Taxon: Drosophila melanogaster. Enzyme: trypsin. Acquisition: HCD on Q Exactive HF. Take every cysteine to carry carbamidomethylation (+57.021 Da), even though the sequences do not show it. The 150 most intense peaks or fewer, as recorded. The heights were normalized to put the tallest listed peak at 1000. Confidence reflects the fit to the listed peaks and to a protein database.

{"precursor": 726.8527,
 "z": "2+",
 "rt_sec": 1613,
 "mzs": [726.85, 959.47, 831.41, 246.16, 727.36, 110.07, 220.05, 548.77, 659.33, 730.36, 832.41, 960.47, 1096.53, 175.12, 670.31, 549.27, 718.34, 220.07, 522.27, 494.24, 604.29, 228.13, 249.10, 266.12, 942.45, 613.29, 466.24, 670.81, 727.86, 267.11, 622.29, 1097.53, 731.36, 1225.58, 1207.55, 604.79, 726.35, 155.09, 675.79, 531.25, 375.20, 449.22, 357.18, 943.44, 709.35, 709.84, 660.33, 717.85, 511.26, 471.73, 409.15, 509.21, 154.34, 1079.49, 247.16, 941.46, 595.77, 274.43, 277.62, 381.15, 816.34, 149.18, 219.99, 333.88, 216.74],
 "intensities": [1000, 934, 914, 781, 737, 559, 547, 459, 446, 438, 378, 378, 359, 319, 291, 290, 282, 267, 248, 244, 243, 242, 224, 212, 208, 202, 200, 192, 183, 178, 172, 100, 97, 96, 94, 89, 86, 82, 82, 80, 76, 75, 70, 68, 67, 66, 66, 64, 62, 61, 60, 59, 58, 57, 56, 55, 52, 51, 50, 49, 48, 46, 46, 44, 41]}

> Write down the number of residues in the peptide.
12 amino acid residues.

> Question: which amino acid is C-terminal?
It is arginine (R).

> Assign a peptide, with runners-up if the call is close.
INEHQTAHFEAR (high, 99%)

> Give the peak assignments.
y(1)+: 175.12
y(2)+: 246.16
y(3)+: 375.20
y(4)+: 522.27
y(5)+: 659.33
y(6)+: 730.36
y(7)+: 831.41
y(8)+: 959.47
y(9)+: 1096.53
y(9)++: 548.77
y(10)+: 1225.58
y(10)++: 613.29
y(11)++: 670.31
b(2)+: 228.13
b(3)+: 357.18
b(4)+: 494.24
b(5)+: 622.29
b(10)+: 1207.55
b(10)++: 604.29
y(8)-H2O+: 941.46
y(8)-NH3+: 942.45
y(8)-NH3++: 471.73
y(9)-NH3+: 1079.49
b(9)-NH3++: 531.25
b(10)-NH3++: 595.77
a(4)+: 466.24
prec-H2O++: 717.85
prec-NH3++: 718.34
prec++: 726.85
int EH-H2O: 249.10
int HQ: 266.12
int EH: 267.11
int NEH: 381.15
int NEHQ: 509.21
immonium H: 110.07
y(2)+ isotope: 247.16
y(9)++ isotope: 549.27
b(10)++ isotope: 604.79
y(11)++ isotope: 670.81
prec++ isotope: 727.36
prec++ 2nd isotope: 727.86
y(6)+ isotope: 731.36
y(7)+ isotope: 832.41
y(8)-NH3+ isotope: 943.44
y(8)+ isotope: 960.47
y(9)+ isotope: 1097.53